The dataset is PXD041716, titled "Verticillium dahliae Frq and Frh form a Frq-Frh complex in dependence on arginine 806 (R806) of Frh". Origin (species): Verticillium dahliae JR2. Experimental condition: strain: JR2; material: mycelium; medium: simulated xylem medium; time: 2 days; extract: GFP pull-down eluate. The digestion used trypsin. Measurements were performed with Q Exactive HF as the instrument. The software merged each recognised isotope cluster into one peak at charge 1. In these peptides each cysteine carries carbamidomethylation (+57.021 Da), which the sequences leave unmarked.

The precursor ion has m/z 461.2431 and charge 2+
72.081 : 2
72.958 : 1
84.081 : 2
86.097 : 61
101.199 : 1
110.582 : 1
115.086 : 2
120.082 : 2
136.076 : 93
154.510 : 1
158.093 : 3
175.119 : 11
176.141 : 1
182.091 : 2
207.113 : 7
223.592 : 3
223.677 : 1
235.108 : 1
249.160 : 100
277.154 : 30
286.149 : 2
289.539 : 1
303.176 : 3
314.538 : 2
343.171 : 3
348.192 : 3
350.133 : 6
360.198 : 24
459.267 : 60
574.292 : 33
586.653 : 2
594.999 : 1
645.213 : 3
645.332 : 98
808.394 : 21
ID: LYADVGGAR
Posterior probability: 99%
Close rivals: none found
Modified residues: none | Formula: C40H64N12O13 | Matched intensity: 96% | Bond coverage: 7 of 8 | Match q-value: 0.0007
Annotation:
ion	m/z
y_1	175.119
y_3	303.176
y_4	360.198
y_5	459.267
y_6	574.292
y_7	645.332
y_8	808.394
b_2	277.154
b_3	348.192
y_1-NH3	158.093
y_3-NH3	286.149
y_4-NH3	343.171
a_2	249.160
internal YA-CO	207.113
internal YA	235.108
internal YAD	350.133
Imm-V	72.081
Imm-L/I	86.097
Imm-Y	136.076